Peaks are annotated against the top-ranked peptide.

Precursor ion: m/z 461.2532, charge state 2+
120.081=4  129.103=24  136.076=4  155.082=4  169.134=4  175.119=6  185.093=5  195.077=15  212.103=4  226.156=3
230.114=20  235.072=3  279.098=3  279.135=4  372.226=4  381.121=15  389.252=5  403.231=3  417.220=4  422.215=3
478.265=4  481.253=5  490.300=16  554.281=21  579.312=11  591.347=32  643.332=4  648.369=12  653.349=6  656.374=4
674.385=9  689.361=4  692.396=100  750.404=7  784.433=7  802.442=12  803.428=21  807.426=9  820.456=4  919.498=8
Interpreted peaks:
- b2-H2O, 212.10
- b2, 230.11
- y3-NH3, 372.23
- y3, 389.25
- y4, 490.30
- y5, 591.35
- y6-H2O, 674.39
- b6, 689.36
- y6, 692.40
- y7-H2O, 802.44
- y7-NH3, 803.43
- y7, 820.46
Candidate peptides:
1. TQTTTRTI [firm]
Modified residues: none | Molecular formula: C37H68N12O15 | Calculated mass: 920.4927 Da | Explained intensity: 53% | Cleavages seen: 6 of 7 | Protein: Zinc finger protein 64 (ZFP64, Q9NTW7) | Protein positions: 80-87 | Species: Homo sapiens | Measured neutral mass: 920.492 Da | Order not shown by the fragments: T7-I8

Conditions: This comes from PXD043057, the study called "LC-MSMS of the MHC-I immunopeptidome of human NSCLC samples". The sample analysed here came from Homo sapiens. Peptides analyzed as is, no protease digest. Spectra were acquired on orbitrap.